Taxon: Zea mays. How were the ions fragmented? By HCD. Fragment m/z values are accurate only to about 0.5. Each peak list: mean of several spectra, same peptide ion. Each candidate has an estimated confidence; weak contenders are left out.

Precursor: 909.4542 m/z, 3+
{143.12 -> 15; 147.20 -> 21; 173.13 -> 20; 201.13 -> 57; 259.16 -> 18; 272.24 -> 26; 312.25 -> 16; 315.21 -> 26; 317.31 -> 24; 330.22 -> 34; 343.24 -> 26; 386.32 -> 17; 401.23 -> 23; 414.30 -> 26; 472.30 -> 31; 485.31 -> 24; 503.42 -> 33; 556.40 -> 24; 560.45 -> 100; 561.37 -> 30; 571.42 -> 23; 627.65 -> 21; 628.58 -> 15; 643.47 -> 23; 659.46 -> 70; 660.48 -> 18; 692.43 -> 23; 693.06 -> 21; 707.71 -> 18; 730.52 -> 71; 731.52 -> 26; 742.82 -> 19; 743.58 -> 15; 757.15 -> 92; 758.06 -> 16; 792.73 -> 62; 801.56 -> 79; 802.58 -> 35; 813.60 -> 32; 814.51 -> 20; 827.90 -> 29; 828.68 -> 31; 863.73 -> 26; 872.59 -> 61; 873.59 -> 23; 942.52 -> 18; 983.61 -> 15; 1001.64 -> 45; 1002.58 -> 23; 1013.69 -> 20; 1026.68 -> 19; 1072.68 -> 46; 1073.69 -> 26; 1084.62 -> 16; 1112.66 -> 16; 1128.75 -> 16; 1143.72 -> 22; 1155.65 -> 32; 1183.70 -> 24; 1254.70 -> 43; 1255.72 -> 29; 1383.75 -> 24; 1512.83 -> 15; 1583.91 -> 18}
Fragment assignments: 147.20 -> y1 +K; 317.31 -> y3 +AV; 503.42 -> y5 +GE; 560.45 -> y6 +G; 659.46 -> y7 +V; 730.52 -> y8 +A; 801.56 -> y9 +A; 872.59 -> y10 +A; 1001.64 -> y11 +E; 1072.68 -> y12 +A; 1143.72 -> y13 +A; 201.13 -> b2 +AE; 330.22 -> b3 +E; 401.23 -> b4 +A; 472.30 -> b5 +A; 571.42 -> b6 +V; 386.32 -> b8^2 +EA; 1026.68 -> b10 +VR; 1155.65 -> b11 +E; 1254.70 -> b12 +V; 1383.75 -> b13 +E; 692.43 -> b13^2; 1512.83 -> b14 +E; 757.15 -> b14^2; 1583.91 -> b15 +A; 792.73 -> b15^2; 827.90 -> b16^2 +A; 863.73 -> b17^2 +A; 1112.66 -> b23^2; 485.31 -> y5-H2O; 983.61 -> y11-H2O; 312.25 -> b3-H2O; 173.13 -> a2; 561.37 -> y6 M+1; 660.48 -> y7 M+1; 731.52 -> y8 M+1; 802.58 -> y9 M+1; 873.59 -> y10 M+1; 1002.58 -> y11 M+1; 1073.69 -> y12 M+1; 1255.72 -> b12 M+1
Possible identities:
- AEEAAVEAVREVEEAAAEAAAVGGEAVK (high, 99%)
Chemical formula: C114H188N32O45
Order not fixed by the main ion series: A1-E2, E7-A8, V9-R10, G24-E25, A26-V27